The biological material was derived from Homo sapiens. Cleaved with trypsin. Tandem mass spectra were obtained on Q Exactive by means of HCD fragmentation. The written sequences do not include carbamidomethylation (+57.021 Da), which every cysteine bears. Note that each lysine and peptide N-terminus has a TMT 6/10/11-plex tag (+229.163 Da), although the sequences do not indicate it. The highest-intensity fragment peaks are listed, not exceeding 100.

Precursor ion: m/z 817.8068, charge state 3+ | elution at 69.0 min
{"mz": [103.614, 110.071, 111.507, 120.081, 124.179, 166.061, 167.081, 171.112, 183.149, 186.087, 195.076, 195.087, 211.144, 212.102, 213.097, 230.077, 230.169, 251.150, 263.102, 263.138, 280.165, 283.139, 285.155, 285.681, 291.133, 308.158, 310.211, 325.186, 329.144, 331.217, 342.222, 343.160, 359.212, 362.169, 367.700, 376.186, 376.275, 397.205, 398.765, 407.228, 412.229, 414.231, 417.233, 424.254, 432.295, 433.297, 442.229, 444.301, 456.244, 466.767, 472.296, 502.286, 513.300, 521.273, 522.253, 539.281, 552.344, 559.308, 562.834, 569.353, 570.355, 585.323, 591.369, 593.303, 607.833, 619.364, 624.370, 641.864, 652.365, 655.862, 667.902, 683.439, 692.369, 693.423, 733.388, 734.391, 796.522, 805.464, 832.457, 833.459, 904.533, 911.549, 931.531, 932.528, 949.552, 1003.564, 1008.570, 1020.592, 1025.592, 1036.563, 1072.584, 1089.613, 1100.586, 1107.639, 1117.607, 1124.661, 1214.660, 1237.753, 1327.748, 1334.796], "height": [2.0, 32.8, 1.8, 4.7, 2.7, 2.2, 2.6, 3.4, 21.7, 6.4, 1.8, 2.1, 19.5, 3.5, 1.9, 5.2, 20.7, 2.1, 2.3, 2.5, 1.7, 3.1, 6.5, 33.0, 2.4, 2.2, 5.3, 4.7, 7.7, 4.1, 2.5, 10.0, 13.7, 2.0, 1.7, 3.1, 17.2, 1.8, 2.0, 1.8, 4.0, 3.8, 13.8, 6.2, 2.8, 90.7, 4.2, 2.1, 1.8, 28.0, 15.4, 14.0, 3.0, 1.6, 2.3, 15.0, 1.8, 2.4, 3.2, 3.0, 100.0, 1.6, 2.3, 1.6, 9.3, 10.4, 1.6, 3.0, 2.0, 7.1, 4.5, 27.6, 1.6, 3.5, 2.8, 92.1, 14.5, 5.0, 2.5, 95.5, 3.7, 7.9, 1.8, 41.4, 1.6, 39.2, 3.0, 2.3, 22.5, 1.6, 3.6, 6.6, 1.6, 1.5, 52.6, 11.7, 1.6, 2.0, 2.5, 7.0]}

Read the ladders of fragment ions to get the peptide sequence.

Precursor: m/z 817.8068; charge: 3+; neutral mass: 2450.399 Da.

From the C-terminus, the y series, with water plus one proton (19.018) as its origin:
y1 376.275: +357.257 = K(+229.16)
y2 433.297: +57.022 = G
y3 570.355: +137.058 = H
y4 683.439: +113.084 = L/I
y5 796.522: +113.083 = L/I
y6 911.549: +115.027 = D
y7 1025.592: +114.043 = N
y8 1124.661: +99.069 = V
y9 1237.753: +113.092 = L/I
y10 1334.796: +97.043 = P
Step from the last y ion to MH+: 1116.61 = a gap, not read here

b ladder, starting at 1.007 for a proton, read from the N-terminus:
b1 359.212: +358.205 = E with the terminal +229.16
b2 472.296: +113.084 = L/I
b3 619.364: +147.068 = F
b4 734.391: +115.027 = D
b5 833.459: +99.068 = V
b6 932.528: +99.069 = V
b7 1003.564: +71.036 = A
b8 1117.607: +114.043 = N
b9 1214.660: +97.053 = P
b10 1327.748: +113.088 = L/I

Peptide match ELFDVVANPLVNDLIHGK; calc. mass 2450.394 Da. Note that the steps do not separate L from I.

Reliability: secure, 99%
Fragment ions: 570.355 (y3), 833.459 (b5), 734.391 (b4), 433.297 (y2), 1117.607 (b8), 932.528 (b6), 1003.564 (b7), 285.681 (y3^2), 110.071 (immonium H), 683.439 (y4), 1025.592 (y7), 183.149 (PL-CO internal), 230.169 (cleaved tag), 211.144 (PL internal), 376.275 (y1), 472.296 (b2), 539.281 (PLVND internal), 796.522 (y5), 359.212 (b1), 1124.661 (y8), 619.364 (b3), 343.160 (NDL internal), 911.549 (y6), 329.144 (VND internal), 1334.796 (y10), 1089.613 (a8), 285.155 (VAN internal), 186.087 (AN internal), 424.254 (NPLV internal), 310.211 (PLV internal), 230.077 (ND internal), 805.464 (a5), 120.081 (immonium F), 325.186 (NPL internal), 667.902 (y10^2), 442.229 (LVND internal), 331.217 (a1), 904.533 (a6), 212.102 (NP internal), 171.112 (VA internal), 562.834 (y8^2), 376.186 (LFD internal), 283.139 (ANP internal), 513.300 (y7^2), 1008.570 (y7-NH3), 342.222 (y4^2), 1327.748 (b10), 263.102 (FD internal), 591.369 (a3), 444.301 (a2), 195.087 (HG internal), 251.150 (IH internal), 1237.753 (y9), 398.765 (y5^2), 362.169 (FDV internal), 652.365 (PLVNDL internal), 552.344 (y3-H2O), 456.244 (NDLI internal), 1214.660 (b9), 1100.586 (b8-NH3), 1107.639 (y8-NH3)